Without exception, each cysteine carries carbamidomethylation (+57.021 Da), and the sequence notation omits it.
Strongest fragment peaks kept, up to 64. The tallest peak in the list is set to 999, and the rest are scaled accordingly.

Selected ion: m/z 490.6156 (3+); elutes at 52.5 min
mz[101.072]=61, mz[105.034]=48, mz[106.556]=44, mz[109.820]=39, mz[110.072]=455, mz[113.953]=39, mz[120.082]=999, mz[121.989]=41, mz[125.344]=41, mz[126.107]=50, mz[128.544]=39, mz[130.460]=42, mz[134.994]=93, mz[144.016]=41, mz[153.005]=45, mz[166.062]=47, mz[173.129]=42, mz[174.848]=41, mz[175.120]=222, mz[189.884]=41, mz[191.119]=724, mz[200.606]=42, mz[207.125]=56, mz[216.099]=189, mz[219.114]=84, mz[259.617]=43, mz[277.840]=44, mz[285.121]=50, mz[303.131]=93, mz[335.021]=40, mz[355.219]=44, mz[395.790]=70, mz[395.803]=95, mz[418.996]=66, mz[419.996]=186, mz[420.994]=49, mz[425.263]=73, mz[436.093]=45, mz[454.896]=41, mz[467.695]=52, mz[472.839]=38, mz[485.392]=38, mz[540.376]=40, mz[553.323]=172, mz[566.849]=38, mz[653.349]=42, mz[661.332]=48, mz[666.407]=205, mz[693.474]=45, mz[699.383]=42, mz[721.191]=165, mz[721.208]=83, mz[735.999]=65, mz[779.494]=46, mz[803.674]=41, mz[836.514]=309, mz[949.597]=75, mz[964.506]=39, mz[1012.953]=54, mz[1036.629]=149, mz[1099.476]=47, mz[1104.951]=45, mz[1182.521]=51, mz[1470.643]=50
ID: AFSQSIGLIQHLR, confident, 99%
Mods: none; Chemical formula: C66H108N20O18; Theoretical neutral mass: 1468.8150 Da; Precursor error: +6.7 ppm; Share of listed intensity explained: 60%; Bond coverage: 9 of 12; Source protein: Zinc finger protein 69 homolog B (ZFP69B, Q9UJL9); Organism: Homo sapiens; Neutral mass: 1468.825 Da
Interpreted peaks:
mz[101.072]=61 immonium Q, mz[105.034]=48 ?, mz[106.556]=44 ?, mz[109.820]=39 ?, mz[110.072]=455 immonium H, mz[113.953]=39 ?, mz[120.082]=999 immonium F, mz[121.989]=41 ?, mz[125.344]=41 ?, mz[126.107]=50 ?, mz[128.544]=39 ?, mz[130.460]=42 ?, mz[134.994]=93 ?, mz[144.016]=41 ?, mz[153.005]=45 ?, mz[166.062]=47 ?, mz[173.129]=42 ?, mz[174.848]=41 ?, mz[175.120]=222 y(1), mz[189.884]=41 ?, mz[191.119]=724 a(2), mz[200.606]=42 ?, mz[207.125]=56 ?, mz[216.099]=189 SQ internal, mz[219.114]=84 b(2), mz[259.617]=43 ?, mz[277.840]=44 ?, mz[285.121]=50 SQS-H2O internal, mz[303.131]=93 SQS internal, mz[335.021]=40 ?, mz[355.219]=44 ?, mz[395.790]=70 ?, mz[395.803]=95 ?, mz[418.996]=66 ?, mz[419.996]=186 ?, mz[420.994]=49 ?, mz[425.263]=73 y(3), mz[436.093]=45 ?, mz[454.896]=41 ?, mz[467.695]=52 ?, mz[472.839]=38 ?, mz[485.392]=38 ?, mz[540.376]=40 ?, mz[553.323]=172 y(4), mz[566.849]=38 ?, mz[653.349]=42 ?, mz[661.332]=48 ?, mz[666.407]=205 y(5), mz[693.474]=45 ?, mz[699.383]=42 ?, mz[721.191]=165 ?, mz[721.208]=83 ?, mz[735.999]=65 ?, mz[779.494]=46 y(6), mz[803.674]=41 ?, mz[836.514]=309 y(7), mz[949.597]=75 y(8), mz[964.506]=39 ?, mz[1012.953]=54 ?, mz[1036.629]=149 y(9), mz[1099.476]=47 ?, mz[1104.951]=45 ?, mz[1182.521]=51 ?, mz[1470.643]=50 ?

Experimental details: The sample material stems from Homo sapiens. Sample conditions: strain: U2OS; material: cells; method: Q Exactive HF; fraction: F4. Cleaved with trypsin. Precursors were fragmented using HCD.